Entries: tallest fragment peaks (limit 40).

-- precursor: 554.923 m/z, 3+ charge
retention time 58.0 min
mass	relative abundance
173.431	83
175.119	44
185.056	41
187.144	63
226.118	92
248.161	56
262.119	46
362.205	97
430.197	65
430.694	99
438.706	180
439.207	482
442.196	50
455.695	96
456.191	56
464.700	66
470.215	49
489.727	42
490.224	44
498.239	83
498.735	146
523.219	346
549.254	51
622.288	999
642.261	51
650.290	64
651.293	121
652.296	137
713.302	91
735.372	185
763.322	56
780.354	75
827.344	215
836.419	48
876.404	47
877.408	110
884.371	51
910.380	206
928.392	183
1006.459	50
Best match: FNAHGDANTIVC[Carboxymethyl]NTK
Assignment confidence: very high, 99%
Mods: carboxymethylation on C12; Monoisotopic mass: 1661.7468 Da; Explained intensity: 56%; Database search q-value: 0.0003; From protein: Galectin-1 (Lgals1, P16045); Taxon: Mus musculus
Annotated peaks: {"622.288": "y5", "523.219": "y4", "827.344": "b8", "910.380": "b9-H2O", "735.372": "y6", "928.392": "b9", "362.205": "y3", "455.695": "b9-H2O++", "713.302": "b7", "464.700": "b9++", "248.161": "y2", "456.191": "b9-NH3++", "642.261": "b6", "549.254": "precursor-NH3+++", "470.215": "b4", "836.419": "y7", "262.119": "b2"}

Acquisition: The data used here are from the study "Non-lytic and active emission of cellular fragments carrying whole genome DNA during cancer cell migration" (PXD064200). The sample is from Mus musculus. The proteins had been digested by trypsin. Instrument: Orbitrap Fusion.